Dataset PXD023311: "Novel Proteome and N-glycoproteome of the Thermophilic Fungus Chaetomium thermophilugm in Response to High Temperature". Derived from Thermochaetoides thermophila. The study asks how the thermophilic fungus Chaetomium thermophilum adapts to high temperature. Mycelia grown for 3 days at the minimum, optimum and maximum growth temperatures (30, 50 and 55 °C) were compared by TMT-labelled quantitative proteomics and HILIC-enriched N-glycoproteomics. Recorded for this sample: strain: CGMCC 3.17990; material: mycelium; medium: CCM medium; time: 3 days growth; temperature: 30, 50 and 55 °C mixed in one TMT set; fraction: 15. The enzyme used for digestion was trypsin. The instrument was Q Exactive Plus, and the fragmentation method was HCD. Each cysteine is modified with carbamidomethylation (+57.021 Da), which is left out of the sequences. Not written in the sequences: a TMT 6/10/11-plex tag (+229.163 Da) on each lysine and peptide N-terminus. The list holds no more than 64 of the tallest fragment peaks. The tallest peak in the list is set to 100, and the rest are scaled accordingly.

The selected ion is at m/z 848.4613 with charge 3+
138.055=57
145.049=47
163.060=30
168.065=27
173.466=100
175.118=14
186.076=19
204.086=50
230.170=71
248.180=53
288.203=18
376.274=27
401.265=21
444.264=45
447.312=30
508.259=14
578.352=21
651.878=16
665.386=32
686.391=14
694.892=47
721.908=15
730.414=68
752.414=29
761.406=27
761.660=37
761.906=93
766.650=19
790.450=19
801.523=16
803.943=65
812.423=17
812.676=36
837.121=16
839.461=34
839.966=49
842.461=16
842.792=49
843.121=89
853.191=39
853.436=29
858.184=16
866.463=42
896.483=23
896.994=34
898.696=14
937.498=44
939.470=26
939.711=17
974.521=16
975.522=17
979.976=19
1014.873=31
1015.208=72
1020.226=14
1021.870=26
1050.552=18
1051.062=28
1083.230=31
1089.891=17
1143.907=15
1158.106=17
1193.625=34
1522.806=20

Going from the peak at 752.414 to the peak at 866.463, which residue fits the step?
The gap comes to 114.049. The residue that fits is asparagine (N), residue mass 114.043.

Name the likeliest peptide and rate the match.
{"VDKPQTSSSAFANSSMAK": "very high"}

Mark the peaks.
cleaved tag = 230.170, y1 = 376.274, b3 2+ = 401.265, b2 = 444.264, y2 = 447.312, y3 = 578.352, y4 = 665.386, b9 2+ = 694.892, b10 2+ = 730.414, y5 = 752.414, b3 = 801.523, b11 2+ = 803.943, b12 2+ = 839.461, b12 2+ 13C = 839.966, precursor-H2O 3+ = 842.461, precursor-NH3 3+ = 842.792, precursor-NH3 3+ 13C = 843.121, y6 = 866.463, b13 2+ = 896.483, y7 = 937.498, y16 2+ = 1050.552, y16 2+ 13C = 1051.062

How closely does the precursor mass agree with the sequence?
The deviation from the calculated m/z of 848.4629 is -1.9 ppm.

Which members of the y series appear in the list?
y1, y2, y3, y4, y5, y6, y7 and y16.

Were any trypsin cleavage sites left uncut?
The peptide contains none.